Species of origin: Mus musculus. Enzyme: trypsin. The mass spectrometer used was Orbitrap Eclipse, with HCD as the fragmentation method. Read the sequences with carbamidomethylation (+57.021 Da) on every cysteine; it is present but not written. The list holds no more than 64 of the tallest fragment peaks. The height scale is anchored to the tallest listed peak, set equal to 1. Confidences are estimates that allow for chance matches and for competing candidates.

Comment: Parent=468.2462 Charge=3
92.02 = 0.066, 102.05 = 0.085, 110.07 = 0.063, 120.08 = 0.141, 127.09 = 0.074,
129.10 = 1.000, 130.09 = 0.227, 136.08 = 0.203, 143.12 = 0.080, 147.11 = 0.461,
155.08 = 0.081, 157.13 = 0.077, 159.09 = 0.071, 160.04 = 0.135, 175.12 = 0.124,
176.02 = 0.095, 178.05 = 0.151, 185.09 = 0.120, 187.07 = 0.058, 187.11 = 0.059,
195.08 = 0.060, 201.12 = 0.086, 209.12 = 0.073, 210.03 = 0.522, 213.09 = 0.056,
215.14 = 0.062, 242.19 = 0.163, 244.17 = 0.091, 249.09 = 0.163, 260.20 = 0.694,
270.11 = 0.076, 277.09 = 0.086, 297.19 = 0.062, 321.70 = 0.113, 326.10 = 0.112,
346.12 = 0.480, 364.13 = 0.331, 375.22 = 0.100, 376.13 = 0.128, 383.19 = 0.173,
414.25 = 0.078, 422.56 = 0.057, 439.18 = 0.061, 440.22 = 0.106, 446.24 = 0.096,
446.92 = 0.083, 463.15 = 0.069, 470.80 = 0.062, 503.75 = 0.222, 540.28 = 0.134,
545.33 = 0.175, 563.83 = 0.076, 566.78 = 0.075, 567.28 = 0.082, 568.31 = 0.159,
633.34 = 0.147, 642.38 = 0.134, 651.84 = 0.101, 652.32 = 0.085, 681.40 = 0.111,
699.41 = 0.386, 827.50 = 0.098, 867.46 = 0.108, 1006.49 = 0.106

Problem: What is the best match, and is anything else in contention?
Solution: M[+15.9949]EGELKGPGIDIK
Conf.: 99%

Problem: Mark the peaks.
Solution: 102.05 imm E; 129.10 y1-H2O; 130.09 y1-NH3; 147.11 y1; 213.09 b2-CH4SO; 242.19 y2-H2O; 249.09 a2; 260.20 y2; 270.11 b3-CH4SO; 277.09 b2; 321.70 y6^2; 375.22 y3; 383.19 internal-PGID; 414.25 y8^2; 446.92 parent-CH4SO^3; 463.15 b4; 470.80 y9^2; 545.33 y5; 563.83 y11^2; 642.38 y6; 681.40 y7-H2O; 699.41 y7; 827.50 y8

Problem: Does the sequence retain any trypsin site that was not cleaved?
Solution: 1 found, after K6.

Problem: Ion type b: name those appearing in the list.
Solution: b2 and b4.

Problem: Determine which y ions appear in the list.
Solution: y1, y2, y3, y5, y6, y7, y8, y9 and y11.